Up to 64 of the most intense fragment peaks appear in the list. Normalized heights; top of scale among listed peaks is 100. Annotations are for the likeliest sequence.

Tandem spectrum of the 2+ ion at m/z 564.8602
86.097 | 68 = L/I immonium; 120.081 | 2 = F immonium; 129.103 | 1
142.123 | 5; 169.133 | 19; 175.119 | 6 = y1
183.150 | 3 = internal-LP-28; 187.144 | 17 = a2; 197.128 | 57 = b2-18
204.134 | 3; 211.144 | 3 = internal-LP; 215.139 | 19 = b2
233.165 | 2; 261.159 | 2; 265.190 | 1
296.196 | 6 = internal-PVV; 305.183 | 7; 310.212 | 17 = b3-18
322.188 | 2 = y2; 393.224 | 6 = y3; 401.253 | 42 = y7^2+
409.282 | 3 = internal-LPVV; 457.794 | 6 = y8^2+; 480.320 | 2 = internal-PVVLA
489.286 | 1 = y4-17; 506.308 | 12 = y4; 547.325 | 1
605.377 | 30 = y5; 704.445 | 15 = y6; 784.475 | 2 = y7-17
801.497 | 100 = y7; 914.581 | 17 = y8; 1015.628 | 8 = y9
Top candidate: ITLPVVLAFR, confident
Modifications: none; Elemental formula: C55H93N13O12; Monoisotopic mass: 1127.7067 Da; Mass error: -0.7 ppm; Explained intensity: 91%; Neutral mass: 1127.706 Da

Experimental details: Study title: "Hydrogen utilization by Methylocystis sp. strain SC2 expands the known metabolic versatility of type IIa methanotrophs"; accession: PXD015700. Material from Methylocystis hydrogenophila was analysed. Experimental condition: strain: SC2; material: cells. Enzyme used for proteolysis: trypsin. Spectra were acquired on Q Exactive.